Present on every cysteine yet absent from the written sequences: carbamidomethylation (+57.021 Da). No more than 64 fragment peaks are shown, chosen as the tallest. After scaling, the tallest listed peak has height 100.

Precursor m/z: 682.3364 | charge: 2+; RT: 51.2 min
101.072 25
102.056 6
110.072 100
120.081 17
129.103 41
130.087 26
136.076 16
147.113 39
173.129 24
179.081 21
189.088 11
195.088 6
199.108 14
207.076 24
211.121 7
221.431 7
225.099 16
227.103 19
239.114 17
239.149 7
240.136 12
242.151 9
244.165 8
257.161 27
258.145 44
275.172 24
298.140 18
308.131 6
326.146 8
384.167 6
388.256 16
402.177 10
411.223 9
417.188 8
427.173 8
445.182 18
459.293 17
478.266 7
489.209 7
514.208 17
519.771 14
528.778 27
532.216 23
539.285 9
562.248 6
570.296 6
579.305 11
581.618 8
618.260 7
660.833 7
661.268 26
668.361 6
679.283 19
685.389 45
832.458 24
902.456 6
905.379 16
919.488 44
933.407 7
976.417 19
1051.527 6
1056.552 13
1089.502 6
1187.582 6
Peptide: (+43.01)-YTHSFPEALQK
Probability: 99%
Formula: C62H90N16O19
Monoisotopic mass: 1362.6568 Da
Intensity explained: 85%
Backbone bonds with an ion: 9 of 10
Protein: NAD kinase 2, mitochondrial (NADK2, Q4G0N4)
Residues: 198-208
Observed mass: 1362.658 Da
Order not fixed by the main ion series: P6-E7
Peak assignments: imm(Q) at 101.072; imm(E) at 102.056; imm(H) at 110.072; imm(F) at 120.081; y(1)-H2O at 129.103; y(1)-NH3 at 130.087; imm(Y) at 136.076; y(1) at 147.113; a(1) at 179.081; internal PE-CO at 199.108; b(1) at 207.076; internal TH-CO at 211.121; internal HS at 225.099; internal PE at 227.103; internal TH at 239.114; internal LQ at 242.151; y(2)-H2O at 257.161; y(2)-NH3 at 258.145; y(2) at 275.172; internal PEA at 298.140; internal THS at 326.146; y(3) at 388.256; internal PEAL at 411.223; a(3) at 417.188; b(3)-H2O at 427.173; b(3) at 445.182; y(4) at 459.293; b(4)-H2O at 514.208; y(9)-H2O 2+ at 519.771; y(9) 2+ at 528.778; b(4) at 532.216; internal PEALQ at 539.285; y(10)-H2O 2+ at 570.296; y(10) 2+ at 579.305; b(5)-H2O at 661.268; y(6)-NH3 at 668.361; b(5) at 679.283; y(6) at 685.389; y(7) at 832.458; y(8)-NH3 at 902.456; b(7) at 905.379; y(8) at 919.488; b(8) at 976.417; y(9) at 1056.552; b(9) at 1089.502

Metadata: The sample was obtained from Homo sapiens. The peptides result from digestion with trypsin. Fragmentation technique: HCD.